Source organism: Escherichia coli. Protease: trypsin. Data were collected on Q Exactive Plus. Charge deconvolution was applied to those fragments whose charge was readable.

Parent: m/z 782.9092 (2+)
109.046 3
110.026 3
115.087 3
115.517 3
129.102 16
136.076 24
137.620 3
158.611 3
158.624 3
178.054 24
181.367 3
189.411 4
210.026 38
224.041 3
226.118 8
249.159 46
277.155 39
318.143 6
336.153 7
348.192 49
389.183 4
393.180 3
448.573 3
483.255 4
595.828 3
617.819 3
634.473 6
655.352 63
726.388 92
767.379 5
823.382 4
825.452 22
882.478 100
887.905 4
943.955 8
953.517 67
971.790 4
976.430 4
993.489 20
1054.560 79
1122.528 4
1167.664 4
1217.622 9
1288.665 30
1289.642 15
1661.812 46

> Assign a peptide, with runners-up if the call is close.
YIAYTAGVAPASQPR (99%)

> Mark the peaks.
y9+ 882.48 | y7+ 726.39 | y11+ 1054.56 | y10+ 953.52 | y6+ 655.35 | b3+ 348.19 | a2+ 249.16 | b2+ 277.16 | y13+ 1288.67 | immonium Y 136.08 | y8+ 825.45 | y12+ 1217.62 | internal-QP 226.12 | internal-AYT 336.15 | internal-AYT-H2O 318.14

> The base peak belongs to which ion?
The peak at m/z 882.478 is y9+: the last 9 residues (GVAPASQPR), charge 1+.

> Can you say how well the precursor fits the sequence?
The m/z should be 782.9095 in theory, so the error is -0.4 ppm.